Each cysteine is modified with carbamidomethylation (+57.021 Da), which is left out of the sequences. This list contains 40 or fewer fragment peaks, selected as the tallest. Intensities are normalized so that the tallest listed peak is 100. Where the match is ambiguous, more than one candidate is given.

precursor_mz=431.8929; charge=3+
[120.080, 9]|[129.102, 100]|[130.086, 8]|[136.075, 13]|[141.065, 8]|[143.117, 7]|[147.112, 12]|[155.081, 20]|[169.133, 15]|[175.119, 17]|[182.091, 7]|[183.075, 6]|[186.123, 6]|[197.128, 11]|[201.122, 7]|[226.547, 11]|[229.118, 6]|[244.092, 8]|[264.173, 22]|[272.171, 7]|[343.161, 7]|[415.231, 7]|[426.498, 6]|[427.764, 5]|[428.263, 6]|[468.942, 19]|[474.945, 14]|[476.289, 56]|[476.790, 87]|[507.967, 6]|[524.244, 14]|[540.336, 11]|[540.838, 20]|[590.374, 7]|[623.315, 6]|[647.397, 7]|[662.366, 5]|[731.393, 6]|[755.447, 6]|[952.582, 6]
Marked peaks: 147.112 (y1 +K); 129.102 (y1-18); 130.086 (y1-17); 136.075 (imm Y)
Suggested sequence: ADYALKNEELK (0.60) or KFHVENYEVK isolated at M+1 (0.05)

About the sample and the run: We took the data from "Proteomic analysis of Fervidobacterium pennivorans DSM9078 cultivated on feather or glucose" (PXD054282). The sample under study is from Fervidobacterium pennivorans DSM 9078. The sample: strain: DSM 9078; genome: CP003260. Peptides were generated by digestion with trypsin. Data acquired on Orbitrap Exploris 480.